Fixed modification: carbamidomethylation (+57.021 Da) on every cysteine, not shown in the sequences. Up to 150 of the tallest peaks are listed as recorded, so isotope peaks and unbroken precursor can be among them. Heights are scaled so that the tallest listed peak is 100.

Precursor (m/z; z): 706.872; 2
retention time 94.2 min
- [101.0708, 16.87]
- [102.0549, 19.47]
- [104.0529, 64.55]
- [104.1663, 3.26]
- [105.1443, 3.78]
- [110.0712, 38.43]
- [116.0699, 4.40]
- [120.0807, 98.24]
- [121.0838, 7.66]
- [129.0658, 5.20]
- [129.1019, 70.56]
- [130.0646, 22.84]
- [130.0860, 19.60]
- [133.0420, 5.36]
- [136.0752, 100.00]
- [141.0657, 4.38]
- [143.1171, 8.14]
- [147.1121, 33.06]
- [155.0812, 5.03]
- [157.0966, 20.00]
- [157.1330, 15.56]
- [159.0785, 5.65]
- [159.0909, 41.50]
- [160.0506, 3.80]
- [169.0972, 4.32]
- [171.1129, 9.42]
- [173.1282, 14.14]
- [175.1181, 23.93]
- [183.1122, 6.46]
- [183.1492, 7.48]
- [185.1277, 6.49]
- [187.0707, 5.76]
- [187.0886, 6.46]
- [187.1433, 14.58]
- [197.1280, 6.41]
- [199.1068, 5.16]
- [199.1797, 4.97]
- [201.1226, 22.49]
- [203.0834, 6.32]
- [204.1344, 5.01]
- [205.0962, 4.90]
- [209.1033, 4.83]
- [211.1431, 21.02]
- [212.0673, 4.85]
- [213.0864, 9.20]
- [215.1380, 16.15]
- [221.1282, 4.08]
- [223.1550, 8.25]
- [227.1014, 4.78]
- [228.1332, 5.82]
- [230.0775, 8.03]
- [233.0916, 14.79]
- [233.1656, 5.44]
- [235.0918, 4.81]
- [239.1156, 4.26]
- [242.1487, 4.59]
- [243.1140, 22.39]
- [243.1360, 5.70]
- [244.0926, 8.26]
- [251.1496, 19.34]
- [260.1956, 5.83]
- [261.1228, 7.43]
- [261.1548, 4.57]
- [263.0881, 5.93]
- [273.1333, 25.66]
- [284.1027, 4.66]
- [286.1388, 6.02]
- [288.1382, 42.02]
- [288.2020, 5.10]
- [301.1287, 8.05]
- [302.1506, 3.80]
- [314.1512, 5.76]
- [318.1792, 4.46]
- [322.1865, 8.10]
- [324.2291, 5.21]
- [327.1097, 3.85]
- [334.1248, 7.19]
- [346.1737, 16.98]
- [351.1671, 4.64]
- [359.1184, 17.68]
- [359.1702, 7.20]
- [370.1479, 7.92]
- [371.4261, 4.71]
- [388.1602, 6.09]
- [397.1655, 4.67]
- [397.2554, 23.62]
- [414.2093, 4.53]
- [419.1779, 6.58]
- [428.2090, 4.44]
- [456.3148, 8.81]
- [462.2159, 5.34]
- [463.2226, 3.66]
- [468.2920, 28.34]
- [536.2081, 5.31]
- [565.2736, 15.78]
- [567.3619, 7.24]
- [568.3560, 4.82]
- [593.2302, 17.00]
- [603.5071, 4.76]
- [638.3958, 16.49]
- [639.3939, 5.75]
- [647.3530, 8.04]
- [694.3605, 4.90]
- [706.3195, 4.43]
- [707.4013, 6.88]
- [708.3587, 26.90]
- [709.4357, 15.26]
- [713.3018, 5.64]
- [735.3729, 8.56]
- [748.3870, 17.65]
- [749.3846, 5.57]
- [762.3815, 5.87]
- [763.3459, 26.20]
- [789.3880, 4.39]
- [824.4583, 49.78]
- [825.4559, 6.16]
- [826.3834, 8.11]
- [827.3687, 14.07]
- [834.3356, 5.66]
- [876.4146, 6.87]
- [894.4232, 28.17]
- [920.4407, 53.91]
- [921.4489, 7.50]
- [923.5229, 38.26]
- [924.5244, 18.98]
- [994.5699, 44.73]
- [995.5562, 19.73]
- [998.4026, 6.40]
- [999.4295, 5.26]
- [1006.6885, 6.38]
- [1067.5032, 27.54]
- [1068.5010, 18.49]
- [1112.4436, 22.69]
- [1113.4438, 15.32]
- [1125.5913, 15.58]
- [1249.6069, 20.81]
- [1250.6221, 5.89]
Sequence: GVMMAVDAAVAHLK
Reliability: 99%
Theoretical neutral mass: 1411.7316 Da; Intensity explained: 31%; Measured neutral mass: 1411.729 Da; Order taken from the database: G1-V2
Assigned peaks: [(129.1019, "a2"), (104.0529, "M immonium"), (824.4583, "y8"), (994.5699, "y10"), (288.1382, "b3"), (110.0712, "H immonium"), (923.5229, "y9"), (147.1121, "y1"), (468.2920, "y4"), (397.2554, "y3"), (157.0966, "b2"), (130.0860, "y1-NH3"), (924.5244, "y9 M+1"), (638.3958, "y6"), (1125.5913, "y11"), (709.4357, "y7"), (322.1865, "AHL internal"), (567.3619, "y5"), (334.1248, "MMA internal"), (419.1779, "b4"), (825.4559, "y8 M+1"), (286.1388, "AVD internal"), (260.1956, "y2"), (639.3939, "y6 M+1"), (242.1487, "AAV internal"), (302.1506, "MAV internal")]

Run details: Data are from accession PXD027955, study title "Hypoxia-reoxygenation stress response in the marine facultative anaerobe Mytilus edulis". Sample: Mytilus edulis. Sample conditions: material: digestive gland mitochondria; extract: phosphoprotein enrichment; treatment: hypoxia-reoxygenation (10 min anoxia, 15 min reoxygenation). The proteins had been digested by trypsin. Acquisition instrument: Q Exactive.